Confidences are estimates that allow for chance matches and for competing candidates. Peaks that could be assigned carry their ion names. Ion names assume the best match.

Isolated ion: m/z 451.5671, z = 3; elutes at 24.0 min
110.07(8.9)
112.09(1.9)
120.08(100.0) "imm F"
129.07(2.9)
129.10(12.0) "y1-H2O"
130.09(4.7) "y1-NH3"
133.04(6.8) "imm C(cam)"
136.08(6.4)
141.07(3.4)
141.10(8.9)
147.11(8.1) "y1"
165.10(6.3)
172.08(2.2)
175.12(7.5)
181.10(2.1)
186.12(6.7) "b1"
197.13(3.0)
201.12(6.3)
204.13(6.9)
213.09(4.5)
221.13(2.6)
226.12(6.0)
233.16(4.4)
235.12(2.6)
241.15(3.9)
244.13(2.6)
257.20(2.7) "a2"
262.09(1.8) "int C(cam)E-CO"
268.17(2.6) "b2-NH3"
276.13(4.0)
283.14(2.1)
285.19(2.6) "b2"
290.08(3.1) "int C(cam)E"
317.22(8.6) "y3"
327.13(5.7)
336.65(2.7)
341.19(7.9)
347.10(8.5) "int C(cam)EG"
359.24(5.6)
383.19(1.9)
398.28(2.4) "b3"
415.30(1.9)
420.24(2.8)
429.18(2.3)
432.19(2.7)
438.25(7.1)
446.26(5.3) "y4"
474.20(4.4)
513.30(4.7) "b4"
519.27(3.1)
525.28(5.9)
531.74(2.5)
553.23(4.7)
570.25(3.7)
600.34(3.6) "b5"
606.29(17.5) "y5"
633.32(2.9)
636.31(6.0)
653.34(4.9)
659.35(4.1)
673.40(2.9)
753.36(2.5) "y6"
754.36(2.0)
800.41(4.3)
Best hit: (cam)-KVLDSFC(cam)EGLK - 55% or K(cam)VLDSFC(cam)EGLK - 35%
Same sequence; the site is what is uncertain.
Source protein: Hemoglobin fetal subunit beta (P02081)
Protein positions: 65-75
Protein's organism: Bos taurus
Measured neutral mass: 1351.679 Da

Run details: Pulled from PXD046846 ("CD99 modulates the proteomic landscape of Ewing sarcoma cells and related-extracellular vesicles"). Sample species: Homo sapiens. Sample conditions: strain: TC-71; material: extracellular vesicles from cell culture medium; health: Ewing sarcoma; medium: IMDM with 10% vesicle-depleted fetal bovine serum; time: 24 h conditioning; extract: RIPA lysate, tryptic digest. Cleaved with trypsin. Spectra were acquired on Q Exactive.